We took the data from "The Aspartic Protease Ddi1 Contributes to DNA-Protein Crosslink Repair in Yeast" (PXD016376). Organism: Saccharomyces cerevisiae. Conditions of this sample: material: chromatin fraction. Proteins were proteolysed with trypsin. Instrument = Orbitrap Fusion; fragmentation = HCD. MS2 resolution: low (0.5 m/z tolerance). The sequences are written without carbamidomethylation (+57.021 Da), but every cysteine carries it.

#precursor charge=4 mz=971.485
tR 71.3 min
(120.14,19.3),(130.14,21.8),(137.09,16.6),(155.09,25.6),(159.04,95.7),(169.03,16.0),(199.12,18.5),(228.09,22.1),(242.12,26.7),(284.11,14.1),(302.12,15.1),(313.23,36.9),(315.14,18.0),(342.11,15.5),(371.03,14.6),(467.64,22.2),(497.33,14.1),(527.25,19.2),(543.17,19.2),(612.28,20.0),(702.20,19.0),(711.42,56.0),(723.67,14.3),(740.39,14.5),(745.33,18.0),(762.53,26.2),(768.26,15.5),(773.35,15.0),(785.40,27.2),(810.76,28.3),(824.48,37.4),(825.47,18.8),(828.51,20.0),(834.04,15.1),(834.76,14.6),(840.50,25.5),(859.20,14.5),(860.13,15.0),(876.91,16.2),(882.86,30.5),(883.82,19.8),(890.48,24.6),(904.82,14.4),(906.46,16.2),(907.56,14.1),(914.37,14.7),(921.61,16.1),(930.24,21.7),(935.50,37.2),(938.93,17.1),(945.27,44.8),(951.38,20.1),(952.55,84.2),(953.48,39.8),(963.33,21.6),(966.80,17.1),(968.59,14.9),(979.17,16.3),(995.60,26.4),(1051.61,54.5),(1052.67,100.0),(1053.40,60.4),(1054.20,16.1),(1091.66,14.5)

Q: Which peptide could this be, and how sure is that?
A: APEGSIFVLHSCAHNPTGLDPTSEQWVQIVDAIASK(+8)
ID confidence: confident, 99%

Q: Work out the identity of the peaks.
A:
imm(F): 120.14
y1-H2O: 137.09
y1: 155.09
imm(W): 159.04
b2: 169.03
y2: 242.12
y3: 313.23
y5: 497.33
a6: 527.25
y6: 612.28
b7 or b20^3: 702.20
y7: 711.42
y8: 824.48
y8+i: 825.47
b25^3: 882.86
y16^2: 890.48
y9-NH3: 935.50
y9: 952.55
y9+i: 953.48
y10: 1051.61
b20^2: 1052.67

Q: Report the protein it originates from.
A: Aspartate aminotransferase, cytoplasmic (AAT2, P23542), residues 174 to 209.